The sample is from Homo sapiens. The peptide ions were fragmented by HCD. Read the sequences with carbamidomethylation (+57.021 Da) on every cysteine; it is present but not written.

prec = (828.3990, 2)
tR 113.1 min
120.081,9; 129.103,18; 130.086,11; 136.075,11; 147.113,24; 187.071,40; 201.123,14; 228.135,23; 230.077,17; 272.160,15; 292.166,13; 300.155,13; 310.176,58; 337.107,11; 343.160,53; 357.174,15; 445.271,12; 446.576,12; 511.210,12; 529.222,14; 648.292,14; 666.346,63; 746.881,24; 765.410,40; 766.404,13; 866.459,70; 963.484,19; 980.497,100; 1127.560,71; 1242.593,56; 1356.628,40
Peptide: ADINDFNTVNEIYK
Assignment confidence: confident, 99%
Competing matches: none in contention
Modifications: none; Chemical formula: C73H110N18O26; Theoretical neutral mass: 1654.7839 Da; Share of listed intensity explained: 90%; Cleavages seen: 10 of 13; Protein match: 2-iminobutanoate/2-iminopropanoate deaminase (RIDA, P52758); Protein's organism: Homo sapiens; Observed mass: 1654.783 Da
Explained peaks:
120.081,9 "F immonium"; 129.103,18 "y1-H2O"; 130.086,11 "y1-NH3"; 136.075,11 "Y immonium"; 147.113,24 "y1"; 187.071,40 "b2"; 201.123,14 "internal TV"; 228.135,23 "internal IN"; 230.077,17 "internal ND"; 272.160,15 "a3"; 292.166,13 "y2-H2O"; 300.155,13 "b3"; 310.176,58 "y2"; 337.107,11 "none"; 343.160,53 "internal DIN"; 357.174,15 "internal NEI"; 445.271,12 "none"; 446.576,12 "none"; 511.210,12 "b5-H2O"; 529.222,14 "b5"; 648.292,14 "none"; 666.346,63 "y5"; 746.881,24 "none"; 765.410,40 "y6"; 766.404,13 "none"; 866.459,70 "y7"; 963.484,19 "y8-NH3"; 980.497,100 "y8"; 1127.560,71 "y9"; 1242.593,56 "y10"; 1356.628,40 "y11"